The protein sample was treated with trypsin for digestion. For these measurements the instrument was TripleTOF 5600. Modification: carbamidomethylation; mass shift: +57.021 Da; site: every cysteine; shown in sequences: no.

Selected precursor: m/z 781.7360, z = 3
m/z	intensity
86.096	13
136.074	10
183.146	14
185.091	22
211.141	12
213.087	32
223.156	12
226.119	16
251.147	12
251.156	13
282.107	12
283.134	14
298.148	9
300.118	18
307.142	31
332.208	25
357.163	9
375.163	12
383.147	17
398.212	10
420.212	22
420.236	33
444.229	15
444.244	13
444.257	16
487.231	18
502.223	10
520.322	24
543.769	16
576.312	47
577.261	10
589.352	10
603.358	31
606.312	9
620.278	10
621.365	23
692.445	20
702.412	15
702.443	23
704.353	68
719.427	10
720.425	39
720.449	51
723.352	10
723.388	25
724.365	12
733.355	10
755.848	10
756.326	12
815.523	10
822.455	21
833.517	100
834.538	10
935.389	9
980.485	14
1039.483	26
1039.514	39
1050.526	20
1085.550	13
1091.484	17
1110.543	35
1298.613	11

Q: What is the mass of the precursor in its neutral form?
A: Mass (neutral) 2342.186 Da, computed as (m/z − 1.00728) × 3.

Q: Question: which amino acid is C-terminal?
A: It is lysine (K).

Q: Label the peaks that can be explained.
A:
86.096	immonium L/I
185.091	int. PD-CO
211.141	int. IP
213.087	int. PD
223.156	a2
251.147	b2
282.107	int. PDS-H2O
300.118	int. PDS
307.142	y2
332.208	b3-H2O
520.322	b5
576.312	y5
603.358	b6-H2O
621.365	b6
692.445	a7
702.443	b7-H2O
720.449	b7
723.388	y6
755.848	y14^2
815.523	b8-H2O
822.455	y7
833.517	b8
1039.514	y9
1110.543	y10
1298.613	y12

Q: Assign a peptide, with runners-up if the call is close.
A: HLVGLTVIPDSTAGCVFGVICK
Estimated confidence: 99%

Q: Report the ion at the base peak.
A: The ion at m/z 833.517 is b8, corresponding to the first 8 residues (HLVGLTVI), charge 1+.

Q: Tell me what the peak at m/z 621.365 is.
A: Peak m/z 621.365 -> b6: the first 6 residues (HLVGLT), charge 1+.

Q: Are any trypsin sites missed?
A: No site was missed.